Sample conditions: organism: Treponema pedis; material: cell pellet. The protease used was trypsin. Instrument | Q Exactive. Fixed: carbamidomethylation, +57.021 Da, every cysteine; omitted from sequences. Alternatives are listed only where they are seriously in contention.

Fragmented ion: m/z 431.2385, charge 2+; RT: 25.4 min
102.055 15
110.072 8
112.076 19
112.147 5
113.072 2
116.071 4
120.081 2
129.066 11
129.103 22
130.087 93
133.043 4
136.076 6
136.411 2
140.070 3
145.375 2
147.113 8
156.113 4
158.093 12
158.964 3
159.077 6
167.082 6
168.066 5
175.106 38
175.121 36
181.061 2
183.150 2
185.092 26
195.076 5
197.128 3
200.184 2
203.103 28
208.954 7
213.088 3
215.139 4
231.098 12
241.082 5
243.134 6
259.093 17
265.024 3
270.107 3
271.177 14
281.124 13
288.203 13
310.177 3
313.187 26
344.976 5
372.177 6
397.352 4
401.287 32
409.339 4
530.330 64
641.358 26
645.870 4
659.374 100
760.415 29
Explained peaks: y1 at 175.121, y2 at 288.203, y3 at 401.287, y4 at 530.330, y5 at 659.374, y6 at 760.415, b2 at 203.103, y1-NH3 at 158.093, y2-NH3 at 271.177, y5-H2O at 641.358, b2-H2O at 185.092, a2 at 175.106, int TE-H2O at 213.088, int EL-CO at 215.139, int TE at 231.098, int EE-H2O at 241.082, int EL at 243.134, int EE at 259.093, int EEL at 372.177, imm(E) at 102.055
Candidate: TTEELIR
Est. probability: 0.65
Not ruled out: TTEEIIR, probability 0.30
These differ only by I and L, which have the same mass.